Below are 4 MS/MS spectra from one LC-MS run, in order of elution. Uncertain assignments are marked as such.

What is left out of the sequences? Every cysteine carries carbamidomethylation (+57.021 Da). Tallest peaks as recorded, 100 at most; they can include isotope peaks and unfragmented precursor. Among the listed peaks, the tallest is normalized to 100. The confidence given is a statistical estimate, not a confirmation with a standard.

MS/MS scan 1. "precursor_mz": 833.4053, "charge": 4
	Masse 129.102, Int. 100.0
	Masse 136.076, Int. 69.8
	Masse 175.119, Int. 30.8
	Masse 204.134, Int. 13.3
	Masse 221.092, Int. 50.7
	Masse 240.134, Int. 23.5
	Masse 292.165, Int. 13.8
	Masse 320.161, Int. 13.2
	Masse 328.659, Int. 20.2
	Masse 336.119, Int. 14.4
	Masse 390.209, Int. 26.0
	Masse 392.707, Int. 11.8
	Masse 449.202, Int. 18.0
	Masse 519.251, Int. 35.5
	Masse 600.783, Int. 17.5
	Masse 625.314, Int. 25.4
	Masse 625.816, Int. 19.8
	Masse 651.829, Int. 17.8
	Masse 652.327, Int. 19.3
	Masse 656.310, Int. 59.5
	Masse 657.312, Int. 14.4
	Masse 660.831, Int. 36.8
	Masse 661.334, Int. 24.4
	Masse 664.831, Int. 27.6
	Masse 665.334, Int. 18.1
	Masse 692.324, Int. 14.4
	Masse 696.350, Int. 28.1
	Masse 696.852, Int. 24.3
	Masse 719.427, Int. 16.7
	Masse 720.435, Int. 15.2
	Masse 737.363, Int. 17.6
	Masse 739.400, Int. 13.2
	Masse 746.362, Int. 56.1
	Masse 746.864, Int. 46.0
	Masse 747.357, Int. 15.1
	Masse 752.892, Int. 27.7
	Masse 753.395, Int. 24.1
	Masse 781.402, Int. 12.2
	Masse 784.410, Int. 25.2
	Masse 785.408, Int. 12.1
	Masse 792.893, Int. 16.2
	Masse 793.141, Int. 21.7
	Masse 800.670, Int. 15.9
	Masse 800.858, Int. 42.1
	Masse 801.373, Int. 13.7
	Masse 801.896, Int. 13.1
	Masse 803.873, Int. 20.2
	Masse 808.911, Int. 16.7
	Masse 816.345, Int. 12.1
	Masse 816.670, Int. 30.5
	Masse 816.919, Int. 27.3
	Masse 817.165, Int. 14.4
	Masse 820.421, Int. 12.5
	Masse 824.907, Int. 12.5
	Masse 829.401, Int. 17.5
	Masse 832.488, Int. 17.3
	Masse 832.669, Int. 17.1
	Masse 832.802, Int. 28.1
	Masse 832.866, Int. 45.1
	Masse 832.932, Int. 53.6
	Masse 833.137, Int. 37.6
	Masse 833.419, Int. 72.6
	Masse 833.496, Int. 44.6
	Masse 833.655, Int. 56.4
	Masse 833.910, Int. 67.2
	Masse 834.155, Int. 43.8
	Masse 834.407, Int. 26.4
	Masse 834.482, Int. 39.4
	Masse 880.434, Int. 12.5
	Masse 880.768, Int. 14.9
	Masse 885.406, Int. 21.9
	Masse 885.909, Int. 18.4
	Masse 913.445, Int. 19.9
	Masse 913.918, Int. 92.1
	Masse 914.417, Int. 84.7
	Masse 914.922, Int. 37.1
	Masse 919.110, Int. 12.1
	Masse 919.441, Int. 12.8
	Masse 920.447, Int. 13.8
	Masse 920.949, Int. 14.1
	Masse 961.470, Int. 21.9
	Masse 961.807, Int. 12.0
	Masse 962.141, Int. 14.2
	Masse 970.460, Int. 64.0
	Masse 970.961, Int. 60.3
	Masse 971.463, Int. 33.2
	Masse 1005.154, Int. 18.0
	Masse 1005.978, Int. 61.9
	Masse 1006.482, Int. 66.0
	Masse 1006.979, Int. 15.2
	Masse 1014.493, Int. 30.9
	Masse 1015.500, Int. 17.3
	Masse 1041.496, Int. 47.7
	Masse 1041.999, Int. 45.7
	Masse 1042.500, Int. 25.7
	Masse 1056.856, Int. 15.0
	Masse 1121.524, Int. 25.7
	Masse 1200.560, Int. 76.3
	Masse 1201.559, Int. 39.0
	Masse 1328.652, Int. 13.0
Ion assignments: 175.119 -> y_1 +R, 390.209 -> y_3 +SQ, 519.251 -> y_4 +E, 656.310 -> y_5 +H, 328.659 -> y_5^2, 784.410 -> y_6 +K, 392.707 -> y_6^2, 913.445 -> y_7 +E, 1014.493 -> y_8 +T, 1200.560 -> y_10 +GE, 600.783 -> y_10^2, 1328.652 -> y_11 +K, 664.831 -> y_11^2, 746.362 -> y_12^2 +Y, 803.873 -> y_13^2 +D, 885.406 -> y_14^2 +Y, 913.918 -> y_15^2 +G, 970.460 -> y_16^2 +L, 1005.978 -> y_17^2 +A, 1041.496 -> y_18^2 +A, 737.363 -> y_19^3 +K, 880.434 -> y_22^3 +KWD, 961.470 -> y_24^3 +KD, 221.092 -> b_2 +YG, 320.161 -> b_3 +V, 449.202 -> b_4 +E, 692.324 -> b_6 +KD, 820.421 -> b_7 +K, 1121.524 -> b_9 +WD, 625.314 -> b_10^2 +K, 660.831 -> b_11^2 +A, 696.350 -> b_12^2 +A, 752.892 -> b_13^2 +L, 781.402 -> b_14^2 +G, 920.447 -> b_16^2 +YD, 651.829 -> b_11-18^2, 292.165 -> a_3, 336.119 -> GYD internal, 136.076 -> immonium Y, 625.816 -> b_10^2+i, 652.327 -> b_11-18^2+i, 657.312 -> y_5+i, 661.334 -> b_11^2+i, 665.334 -> y_11^2+i, 696.852 -> b_12^2+i, 746.864 -> y_12^2+i, 753.395 -> b_13^2+i, 785.408 -> y_6+i, 880.768 -> y_22^3+i, 885.909 -> y_14^2+i, 914.417 -> y_15^2+i, 914.922 -> y_15^2+2i, 920.949 -> b_16^2+i, 961.807 -> y_24^3+i, 962.141 -> y_24^3+2i, 970.961 -> y_16^2+i, 971.463 -> y_16^2+2i, 1006.482 -> y_17^2+i, 1006.979 -> y_17^2+2i, 1015.500 -> y_8+i, 1041.999 -> y_18^2+i, 1042.500 -> y_18^2+2i, 1201.559 -> y_10+i
Putative peptide: YGVEKDKWDKAALGYDYKGETEKHESQR
P(correct): 99%
PTMs: none
Explained intensity: 64%
Order taken from the database: Y1-G2, K5-D6, W8-D9, G19-E20, S26-Q27

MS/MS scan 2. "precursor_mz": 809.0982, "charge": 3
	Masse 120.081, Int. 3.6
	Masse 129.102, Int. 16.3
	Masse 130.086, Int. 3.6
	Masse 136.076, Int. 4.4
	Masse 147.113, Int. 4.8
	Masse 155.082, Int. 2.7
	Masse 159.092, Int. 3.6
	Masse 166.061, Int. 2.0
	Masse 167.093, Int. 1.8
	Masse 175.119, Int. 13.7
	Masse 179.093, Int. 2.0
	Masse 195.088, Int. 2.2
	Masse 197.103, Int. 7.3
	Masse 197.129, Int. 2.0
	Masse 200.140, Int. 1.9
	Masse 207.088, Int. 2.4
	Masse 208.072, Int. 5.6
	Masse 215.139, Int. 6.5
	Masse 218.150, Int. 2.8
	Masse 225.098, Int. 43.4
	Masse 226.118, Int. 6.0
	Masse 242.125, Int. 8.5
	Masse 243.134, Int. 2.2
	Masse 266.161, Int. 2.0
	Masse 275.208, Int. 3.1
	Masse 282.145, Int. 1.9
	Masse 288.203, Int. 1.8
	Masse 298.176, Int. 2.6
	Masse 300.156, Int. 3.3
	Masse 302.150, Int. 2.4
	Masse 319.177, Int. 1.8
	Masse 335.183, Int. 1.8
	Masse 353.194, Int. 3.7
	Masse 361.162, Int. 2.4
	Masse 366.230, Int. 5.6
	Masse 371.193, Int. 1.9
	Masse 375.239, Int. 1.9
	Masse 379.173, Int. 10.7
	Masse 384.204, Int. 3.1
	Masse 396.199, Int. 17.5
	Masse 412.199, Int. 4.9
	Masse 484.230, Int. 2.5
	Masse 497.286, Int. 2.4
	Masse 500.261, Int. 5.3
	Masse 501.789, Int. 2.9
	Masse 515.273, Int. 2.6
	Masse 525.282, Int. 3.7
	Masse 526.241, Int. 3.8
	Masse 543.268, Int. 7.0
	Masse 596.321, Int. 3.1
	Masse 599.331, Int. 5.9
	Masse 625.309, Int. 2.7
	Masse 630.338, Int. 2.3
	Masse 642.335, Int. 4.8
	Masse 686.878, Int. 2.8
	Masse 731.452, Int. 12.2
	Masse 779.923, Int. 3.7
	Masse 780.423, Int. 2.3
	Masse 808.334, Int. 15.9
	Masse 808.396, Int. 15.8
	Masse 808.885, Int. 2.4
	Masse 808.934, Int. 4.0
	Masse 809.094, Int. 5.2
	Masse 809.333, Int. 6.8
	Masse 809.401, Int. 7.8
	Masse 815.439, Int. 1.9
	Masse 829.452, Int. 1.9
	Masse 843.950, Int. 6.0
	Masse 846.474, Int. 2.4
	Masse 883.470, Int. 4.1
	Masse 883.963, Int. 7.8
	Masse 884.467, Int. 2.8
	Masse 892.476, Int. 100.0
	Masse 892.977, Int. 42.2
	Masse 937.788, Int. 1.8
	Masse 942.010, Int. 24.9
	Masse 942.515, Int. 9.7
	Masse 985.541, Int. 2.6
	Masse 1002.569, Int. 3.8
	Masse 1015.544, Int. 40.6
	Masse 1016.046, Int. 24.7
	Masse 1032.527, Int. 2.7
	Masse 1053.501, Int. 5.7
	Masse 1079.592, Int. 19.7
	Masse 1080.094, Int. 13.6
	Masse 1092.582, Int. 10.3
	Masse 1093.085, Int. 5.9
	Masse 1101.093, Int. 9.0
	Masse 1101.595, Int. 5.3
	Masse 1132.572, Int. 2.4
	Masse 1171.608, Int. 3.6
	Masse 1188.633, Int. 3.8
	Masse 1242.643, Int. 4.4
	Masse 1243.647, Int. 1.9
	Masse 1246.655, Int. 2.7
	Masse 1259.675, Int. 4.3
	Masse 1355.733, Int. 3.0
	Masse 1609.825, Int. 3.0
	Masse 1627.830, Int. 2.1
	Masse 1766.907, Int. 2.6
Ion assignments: 175.119 -> y_1 +R, 731.452 -> y_6, 366.230 -> y_6^2, 846.474 -> y_7 +D, 1002.569 -> y_9 +GV, 501.789 -> y_9^2, 1188.633 -> y_11 +GE, 1259.675 -> y_12 +A, 630.338 -> y_12^2, 686.878 -> y_13^2 +L, 779.923 -> y_14^2 +W, 815.439 -> y_15^2 +A, 843.950 -> y_16^2 +G, 892.476 -> y_17^2 +P, 942.010 -> y_18^2 +V, 1015.544 -> y_19^2 +F, 1079.592 -> y_20^2 +K, 396.199 -> b_3 +[Carbamyl]-SHK, 543.268 -> b_4 +F, 642.335 -> b_5 +V, 829.452 -> y_7-17, 985.541 -> y_9-17, 1171.608 -> y_11-17, 1242.643 -> y_12-17, 1355.733 -> y_13-17, 1766.907 -> y_17-17, 883.470 -> y_17-18^2, 883.963 -> y_17-17^2, 379.173 -> b_3-17, 526.241 -> b_4-17, 625.309 -> b_5-17, 515.273 -> a_4, 809.094 -> precursor^3, 155.082 -> PG internal, 197.129 -> VP internal, 226.118 -> PGA internal, 266.161 -> HK internal, 371.193 -> LAGE internal, 375.239 -> KFV internal, 412.199 -> PGAW internal, 525.282 -> PGAWL internal, 596.321 -> PGAWLA internal, 120.081 -> immonium F, 159.092 -> immonium W, 780.423 -> y_14^2+i, 884.467 -> y_17-17^2+i, 892.977 -> y_17^2+i, 942.515 -> y_18^2+i, 1016.046 -> y_19^2+i, 1080.094 -> y_20^2+i, 1243.647 -> y_12-17+i
Putative peptide: [Carbamyl]-SHKFVPGAWLAGEGVDVTSLRR
P(correct): 70%
Lower-ranked matches: SHK[Carbamyl]FVPGAWLAGEGVDVTSLRR - 30%

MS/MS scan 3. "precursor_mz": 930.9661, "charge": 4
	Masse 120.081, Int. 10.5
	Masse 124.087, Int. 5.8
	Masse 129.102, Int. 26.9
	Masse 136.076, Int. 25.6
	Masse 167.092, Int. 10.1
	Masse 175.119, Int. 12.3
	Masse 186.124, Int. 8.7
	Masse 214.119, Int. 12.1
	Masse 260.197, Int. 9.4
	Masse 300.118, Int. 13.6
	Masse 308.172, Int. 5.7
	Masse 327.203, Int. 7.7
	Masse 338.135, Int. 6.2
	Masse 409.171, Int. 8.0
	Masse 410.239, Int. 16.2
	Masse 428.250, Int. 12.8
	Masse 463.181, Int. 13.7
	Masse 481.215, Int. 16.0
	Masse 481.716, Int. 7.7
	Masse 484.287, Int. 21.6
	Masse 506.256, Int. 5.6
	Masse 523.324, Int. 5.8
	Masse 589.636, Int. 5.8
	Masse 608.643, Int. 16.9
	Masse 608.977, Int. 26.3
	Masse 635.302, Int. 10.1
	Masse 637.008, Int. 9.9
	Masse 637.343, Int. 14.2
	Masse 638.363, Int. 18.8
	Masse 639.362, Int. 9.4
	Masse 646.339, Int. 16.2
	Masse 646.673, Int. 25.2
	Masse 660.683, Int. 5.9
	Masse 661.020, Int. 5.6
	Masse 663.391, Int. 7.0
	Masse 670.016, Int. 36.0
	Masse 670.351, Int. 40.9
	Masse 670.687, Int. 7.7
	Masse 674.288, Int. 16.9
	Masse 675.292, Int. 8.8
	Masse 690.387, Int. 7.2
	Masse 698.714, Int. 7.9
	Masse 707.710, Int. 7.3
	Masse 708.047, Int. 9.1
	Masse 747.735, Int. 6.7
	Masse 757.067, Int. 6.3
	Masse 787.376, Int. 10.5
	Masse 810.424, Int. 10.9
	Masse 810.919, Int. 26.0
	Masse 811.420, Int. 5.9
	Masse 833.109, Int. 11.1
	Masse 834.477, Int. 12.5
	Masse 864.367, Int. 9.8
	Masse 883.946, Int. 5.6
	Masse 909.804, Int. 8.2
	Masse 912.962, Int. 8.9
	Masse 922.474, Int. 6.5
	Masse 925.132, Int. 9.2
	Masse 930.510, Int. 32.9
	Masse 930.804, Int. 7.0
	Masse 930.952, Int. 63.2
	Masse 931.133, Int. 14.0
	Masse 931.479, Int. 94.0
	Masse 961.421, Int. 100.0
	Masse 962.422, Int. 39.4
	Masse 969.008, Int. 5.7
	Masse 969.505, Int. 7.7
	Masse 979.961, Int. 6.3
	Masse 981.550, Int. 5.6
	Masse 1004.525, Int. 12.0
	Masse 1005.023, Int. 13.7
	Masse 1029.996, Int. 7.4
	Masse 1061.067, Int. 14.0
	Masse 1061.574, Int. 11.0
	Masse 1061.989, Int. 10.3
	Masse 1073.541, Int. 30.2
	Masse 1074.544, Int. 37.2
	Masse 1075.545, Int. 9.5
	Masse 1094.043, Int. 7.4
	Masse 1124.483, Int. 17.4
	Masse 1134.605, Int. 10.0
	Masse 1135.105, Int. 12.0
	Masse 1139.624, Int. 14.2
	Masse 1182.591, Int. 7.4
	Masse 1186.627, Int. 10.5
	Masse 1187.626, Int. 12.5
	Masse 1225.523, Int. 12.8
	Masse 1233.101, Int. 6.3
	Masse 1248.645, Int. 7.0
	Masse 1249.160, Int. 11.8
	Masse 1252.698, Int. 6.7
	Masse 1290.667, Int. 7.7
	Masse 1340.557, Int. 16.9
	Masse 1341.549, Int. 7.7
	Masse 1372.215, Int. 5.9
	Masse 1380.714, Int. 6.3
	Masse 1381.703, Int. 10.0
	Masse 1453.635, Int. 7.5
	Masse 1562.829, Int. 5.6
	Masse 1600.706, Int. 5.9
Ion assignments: 175.119 -> y_1 +R, 506.256 -> y_4 +TTE, 635.302 -> y_5 +E, 864.367 -> y_7 +ND, 961.421 -> y_8 +P, 481.215 -> y_8^2, 1124.483 -> y_9 +Y, 1225.523 -> y_10 +T, 1340.557 -> y_11 +D, 1453.635 -> y_12 +L, 1600.706 -> y_13 +F, 484.287 -> b_4, 638.363 -> b_6 +PG, 834.477 -> b_8 +PV, 981.550 -> b_9 +F, 883.946 -> b_16^2, 589.636 -> b_16^3, 608.643 -> b_17^3 +G, 969.008 -> b_18^2 +L, 646.339 -> b_18^3, 1004.525 -> b_19^2 +A, 670.016 -> b_19^3, 1061.067 -> b_20^2 +I, 707.710 -> b_20^3, 1134.605 -> b_21^2 +F, 1248.645 -> b_23^2 +LD, 1380.714 -> b_25^2 +TY, 1290.667 -> b_24-17^2, 1372.215 -> b_25-17^2, 308.172 -> HGL internal, 120.081 -> immonium F, 136.076 -> immonium Y, 481.716 -> y_8^2+i, 608.977 -> b_17^3+i, 639.362 -> b_6+i, 646.673 -> b_18^3+i, 670.351 -> b_19^3+i, 670.687 -> b_19^3+2i, 708.047 -> b_20^3+i, 962.422 -> y_8+i, 969.505 -> b_18^2+i, 1005.023 -> b_19^2+i, 1061.574 -> b_20^2+i, 1135.105 -> b_21^2+i, 1341.549 -> y_11+i
Putative peptide: DRLVPGPVFGSKDNFHGLAIFLDTYPNDETTER
P(correct): 99%
PTMs: none
Explained intensity: 48%
Order taken from the database: D1-V4, P5-G6, P7-V8, G10-H16, N27-D28, T30-E32

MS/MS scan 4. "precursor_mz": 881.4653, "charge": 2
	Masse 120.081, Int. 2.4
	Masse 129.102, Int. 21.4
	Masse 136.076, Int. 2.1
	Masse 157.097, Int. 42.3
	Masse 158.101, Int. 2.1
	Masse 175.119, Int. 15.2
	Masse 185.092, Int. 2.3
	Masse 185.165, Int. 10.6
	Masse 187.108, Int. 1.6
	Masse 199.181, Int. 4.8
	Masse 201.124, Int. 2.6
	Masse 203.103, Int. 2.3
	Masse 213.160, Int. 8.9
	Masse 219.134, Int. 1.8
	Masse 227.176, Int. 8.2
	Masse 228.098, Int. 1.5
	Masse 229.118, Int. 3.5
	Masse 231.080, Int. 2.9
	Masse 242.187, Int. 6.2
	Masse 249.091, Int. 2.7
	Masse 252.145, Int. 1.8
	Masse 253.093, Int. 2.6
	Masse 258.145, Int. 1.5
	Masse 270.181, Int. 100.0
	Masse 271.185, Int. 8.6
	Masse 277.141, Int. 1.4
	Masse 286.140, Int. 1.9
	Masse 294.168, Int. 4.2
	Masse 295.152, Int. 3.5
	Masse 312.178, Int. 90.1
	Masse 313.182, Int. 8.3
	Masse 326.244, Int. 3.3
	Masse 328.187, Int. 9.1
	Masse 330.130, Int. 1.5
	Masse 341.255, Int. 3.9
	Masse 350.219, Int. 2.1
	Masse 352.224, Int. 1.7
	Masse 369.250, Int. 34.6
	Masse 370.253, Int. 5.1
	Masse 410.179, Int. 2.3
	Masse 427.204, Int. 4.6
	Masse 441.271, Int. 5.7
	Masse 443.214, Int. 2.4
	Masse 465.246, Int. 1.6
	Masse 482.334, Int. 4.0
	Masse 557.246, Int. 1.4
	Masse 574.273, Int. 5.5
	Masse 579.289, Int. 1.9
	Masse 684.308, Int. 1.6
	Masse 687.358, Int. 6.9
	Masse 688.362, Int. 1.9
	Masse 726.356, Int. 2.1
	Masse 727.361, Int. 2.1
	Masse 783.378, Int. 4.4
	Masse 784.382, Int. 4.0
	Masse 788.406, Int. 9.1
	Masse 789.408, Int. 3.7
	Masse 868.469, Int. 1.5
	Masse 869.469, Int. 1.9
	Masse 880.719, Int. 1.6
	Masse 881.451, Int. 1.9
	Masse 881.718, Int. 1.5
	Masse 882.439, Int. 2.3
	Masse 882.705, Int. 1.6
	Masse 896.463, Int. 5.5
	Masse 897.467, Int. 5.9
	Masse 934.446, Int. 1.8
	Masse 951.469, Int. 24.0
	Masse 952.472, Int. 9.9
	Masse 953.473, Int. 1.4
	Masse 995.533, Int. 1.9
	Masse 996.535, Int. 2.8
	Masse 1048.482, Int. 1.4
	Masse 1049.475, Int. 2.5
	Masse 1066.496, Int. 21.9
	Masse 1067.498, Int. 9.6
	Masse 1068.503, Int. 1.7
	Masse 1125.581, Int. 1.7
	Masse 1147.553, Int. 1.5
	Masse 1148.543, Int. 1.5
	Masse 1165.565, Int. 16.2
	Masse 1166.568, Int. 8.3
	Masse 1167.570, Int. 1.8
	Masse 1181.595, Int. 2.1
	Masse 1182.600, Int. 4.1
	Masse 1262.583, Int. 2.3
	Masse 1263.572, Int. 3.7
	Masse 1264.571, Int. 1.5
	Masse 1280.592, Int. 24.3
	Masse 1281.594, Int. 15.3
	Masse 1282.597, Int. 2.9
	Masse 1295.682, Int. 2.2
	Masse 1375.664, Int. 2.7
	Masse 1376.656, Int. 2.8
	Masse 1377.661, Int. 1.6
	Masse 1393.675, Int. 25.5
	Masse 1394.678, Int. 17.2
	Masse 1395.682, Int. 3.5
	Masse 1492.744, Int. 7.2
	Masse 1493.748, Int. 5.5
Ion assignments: 175.119 -> y_1 +R, 312.178 -> y_2 +H, 427.204 -> y_3 +D, 574.273 -> y_4 +F, 687.358 -> y_5 +L, 788.406 -> y_6 +T, 951.469 -> y_7 +Y, 1066.496 -> y_8 +D, 1165.565 -> y_9 +V, 1280.592 -> y_10 +D, 1393.675 -> y_11 +L, 1492.744 -> y_12 +V, 157.097 -> b_1 +[Carbamyl]-L, 270.181 -> b_2 +L, 369.250 -> b_3 +V, 482.334 -> b_4 +L, 294.168 -> y_2-18, 295.152 -> y_2-17, 410.179 -> y_3-17, 557.246 -> y_4-17, 934.446 -> y_7-17, 1048.482 -> y_8-18, 1049.475 -> y_8-17, 1147.553 -> y_9-18, 1262.583 -> y_10-18, 1263.572 -> y_10-17, 1375.664 -> y_11-18, 1376.656 -> y_11-17, 129.102 -> a_1, 242.187 -> a_2, 341.255 -> a_3, 185.165 -> LV-28 internal, 201.124 -> LD-28 internal, 213.160 -> LV internal, 229.118 -> LD internal, 253.093 -> DH internal, 326.244 -> LVL internal, 328.187 -> VLD internal, 330.130 -> DVD internal, 441.271 -> LVLD internal, 443.214 -> LDVD internal, 120.081 -> immonium F, 136.076 -> immonium Y, 158.101 -> b_1+i, 271.185 -> b_2+i, 313.182 -> y_2+i, 370.253 -> b_3+i, 688.362 -> y_5+i, 789.408 -> y_6+i, 952.472 -> y_7+i, 953.473 -> y_7+2i, 1067.498 -> y_8+i, 1068.503 -> y_8+2i, 1166.568 -> y_9+i, 1167.570 -> y_9+2i, 1264.571 -> y_10-17+i, 1281.594 -> y_10+i, 1282.597 -> y_10+2i, 1377.661 -> y_11-17+i, 1394.678 -> y_11+i, 1395.682 -> y_11+2i, 1493.748 -> y_12+i
Putative peptide: [Carbamyl]-LLVLDVDYTLFDHR
P(correct): 99%
PTMs: carbamylation on the N-terminus
Explained intensity: 87%
Order taken from the database: none

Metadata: The origin of the sample is Homo sapiens. The sample: clinical group: histologically normal; time: adult; material: natural killer cells; extract: basic reversed-phase peptide fractionation; method: basic reversed-phase fractionation, LTQ Orbitrap Elite; fraction: 27. The enzyme used for digestion was trypsin. MS2 fragmentation method: HCD.